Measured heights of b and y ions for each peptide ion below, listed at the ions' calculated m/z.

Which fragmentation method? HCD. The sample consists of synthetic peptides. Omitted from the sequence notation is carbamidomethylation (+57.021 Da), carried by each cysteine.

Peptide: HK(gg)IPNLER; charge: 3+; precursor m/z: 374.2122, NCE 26
mass=175.119, height=320 y1
mass=190.606, height=50 b2^2
mass=209.126, height=40 y3^2
mass=247.148, height=100 b3^2
mass=295.674, height=80 b4^2
mass=304.162, height=679 y2
mass=314.674, height=430 y5^2
mass=352.696, height=40 b5^2
mass=380.204, height=190 b2
mass=409.238, height=20 b6^2
mass=417.246, height=999 y3
mass=493.288, height=350 b3
mass=531.289, height=579 y4
mass=628.341, height=569 y5
mass=704.384, height=80 b5
mass=741.425, height=160 y6

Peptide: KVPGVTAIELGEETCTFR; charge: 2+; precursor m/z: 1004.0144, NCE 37
mass=175.119, height=329 y1
mass=228.171, height=88 b2
mass=322.187, height=99 y2
mass=423.235, height=88 y3
mass=583.266, height=88 y4
mass=684.313, height=351 y5
mass=813.356, height=241 y6
mass=942.399, height=132 y7
mass=999.420, height=999 y8
mass=1112.504, height=746 y9
mass=1241.547, height=922 y10
mass=1354.631, height=560 y11
mass=1425.668, height=450 y12
mass=1526.716, height=527 y13
mass=1625.784, height=66 y14
mass=1682.805, height=154 y15
mass=1779.858, height=198 y16

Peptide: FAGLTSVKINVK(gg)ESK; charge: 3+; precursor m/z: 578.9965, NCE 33
mass=147.113, height=210 y1
mass=219.113, height=390 b2
mass=234.145, height=180 y2
mass=276.134, height=340 b3
mass=363.187, height=100 y3
mass=530.311, height=140 y8^2
mass=579.846, height=110 y9^2
mass=605.325, height=140 y4
mass=623.362, height=120 y10^2
mass=673.886, height=450 y11^2
mass=704.394, height=50 y5
mass=730.428, height=659 y12^2
mass=758.938, height=999 y13^2
mass=794.457, height=430 y14^2
mass=818.437, height=210 y6
mass=931.521, height=360 y7
mass=1059.616, height=290 y8
mass=1158.684, height=90 y9
mass=1245.716, height=60 y10

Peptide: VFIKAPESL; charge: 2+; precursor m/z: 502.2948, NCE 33
mass=132.102, height=559 y1
mass=219.134, height=240 y2
mass=247.144, height=689 b2
mass=348.177, height=20 y3
mass=360.228, height=70 b3
mass=445.229, height=999 y4
mass=488.323, height=30 b4
mass=516.266, height=490 y5
mass=559.360, height=290 b5
mass=644.361, height=500 y6
mass=656.413, height=30 b6
mass=757.445, height=939 y7
mass=785.456, height=170 b7
mass=872.488, height=100 b8
mass=904.514, height=280 y8

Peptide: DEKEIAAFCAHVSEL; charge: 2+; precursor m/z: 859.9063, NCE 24
mass=348.177, height=91 y3
mass=373.172, height=182 b3
mass=502.214, height=545 b4
mass=584.304, height=182 y5
mass=615.298, height=636 b5
mass=636.788, height=454 b11^2
mass=655.341, height=91 y6
mass=686.336, height=999 b6
mass=737.872, height=454 y13^2
mass=757.373, height=363 b7
mass=794.359, height=636 b14^2
mass=802.393, height=454 y14^2
mass=815.372, height=363 y7
mass=904.441, height=182 b8
mass=962.440, height=454 y8
mass=1033.477, height=545 y9
mass=1104.514, height=726 y10
mass=1217.598, height=272 y11
mass=1346.641, height=182 y12

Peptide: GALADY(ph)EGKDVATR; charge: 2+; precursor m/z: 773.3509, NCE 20
mass=175.119, height=230 y1
mass=242.150, height=270 b3
mass=276.167, height=260 y2
mass=313.187, height=170 b4
mass=347.204, height=589 y3
mass=428.214, height=190 b5
mass=446.272, height=669 y4
mass=559.748, height=270 y9^2
mass=561.299, height=350 y5
mass=617.261, height=290 y10^2
mass=652.780, height=999 y11^2
mass=671.244, height=180 b6
mass=709.322, height=739 y12^2
mass=744.840, height=100 y13^2
mass=746.416, height=340 y7
mass=800.286, height=220 b7
mass=875.458, height=230 y8
mass=985.403, height=230 b9
mass=1100.430, height=619 b10
mass=1118.488, height=280 y9
mass=1199.498, height=430 b11
mass=1233.515, height=320 y10
mass=1270.535, height=220 b12
mass=1304.552, height=200 y11
mass=1371.583, height=90 b13